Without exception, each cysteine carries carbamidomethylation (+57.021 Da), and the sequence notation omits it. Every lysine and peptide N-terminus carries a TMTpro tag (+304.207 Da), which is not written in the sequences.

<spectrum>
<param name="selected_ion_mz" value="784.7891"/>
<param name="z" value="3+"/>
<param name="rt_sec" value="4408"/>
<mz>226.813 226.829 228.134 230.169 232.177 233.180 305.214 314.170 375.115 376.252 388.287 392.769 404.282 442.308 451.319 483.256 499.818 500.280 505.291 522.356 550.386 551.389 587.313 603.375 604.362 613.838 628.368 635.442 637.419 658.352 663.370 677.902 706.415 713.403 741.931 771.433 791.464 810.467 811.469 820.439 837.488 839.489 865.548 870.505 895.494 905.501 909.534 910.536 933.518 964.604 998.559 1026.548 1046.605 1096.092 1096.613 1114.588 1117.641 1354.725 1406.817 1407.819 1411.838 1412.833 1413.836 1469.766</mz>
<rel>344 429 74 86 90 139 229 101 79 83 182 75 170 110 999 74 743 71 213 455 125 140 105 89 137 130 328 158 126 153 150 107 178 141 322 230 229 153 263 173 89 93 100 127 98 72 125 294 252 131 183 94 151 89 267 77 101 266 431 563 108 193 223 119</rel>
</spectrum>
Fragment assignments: 500.280 [y4], 587.313 [y5], 658.352 [y6], 771.433 [y7], 870.505 [y8], 998.559 [y10], 613.838 [y12^2], 1354.725 [y14], 1469.766 [y15], 392.769 [b4^2], 442.308 [b5^2], 499.818 [b6^2], 628.368 [b9^2], 677.902 [b10^2], 706.415 [b11^2], 741.931 [b12^2], 791.464 [b13^2], 483.256 [y4-NH3], 839.489 [b14-NH3^2], 228.134 [internal VGA], 305.214 [cleaved tag]
Putative IDs:
  RPILVN[Deamidated]GAEVGAVIASPVER, probability 0.99
PTMs: deamidation on N6 | Precursor error: -1.8 ppm | Explained intensity: 32% | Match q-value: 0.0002

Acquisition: For digestion, trypsin was used. These spectra were measured on Orbitrap Fusion Lumos.